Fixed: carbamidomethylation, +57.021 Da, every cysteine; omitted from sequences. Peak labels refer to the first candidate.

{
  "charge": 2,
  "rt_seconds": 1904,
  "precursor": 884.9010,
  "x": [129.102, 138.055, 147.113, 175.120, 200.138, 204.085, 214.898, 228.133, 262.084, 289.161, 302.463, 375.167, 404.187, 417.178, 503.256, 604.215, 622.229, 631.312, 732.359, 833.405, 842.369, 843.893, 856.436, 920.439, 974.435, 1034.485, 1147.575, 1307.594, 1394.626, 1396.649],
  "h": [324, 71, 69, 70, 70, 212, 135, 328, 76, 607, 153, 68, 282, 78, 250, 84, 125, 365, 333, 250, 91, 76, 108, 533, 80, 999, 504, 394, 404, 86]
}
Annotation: 175.120 (y1) | 289.161 (y2) | 404.187 (y3) | 503.256 (y4) | 631.312 (y6) | 732.359 (y7) | 833.405 (y8) | 920.439 (y9) | 1034.485 (y10) | 1307.594 (y12) | 1394.626 (y13) | 228.133 (b2) | 375.167 (b3) | 622.229 (b5) | 604.215 (b5-H2O) | 200.138 (a2) | 262.084 (internal NM(+15.99))
Peptide call: INM(+15.99)SCINSTTGAVDNR, 99%
Formula: C68H117N23O28S2; Calculated mass: 1767.7880 Da; Precursor mass error: -0.3 ppm; Matched intensity: 72%; Bond coverage: 13 of 15; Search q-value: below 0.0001; Protein: UBC core domain-containing protein (100122032, A0A7M7LMP9); Residues: 87-102; Observed mass: 1767.787 Da; Order not fixed by the main ion series: I1-N2, G11-A12

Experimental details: Species sampled: Nasonia vitripennis. Proteolysis was carried out with trypsin. Note that the instrument was Q Exactive HF.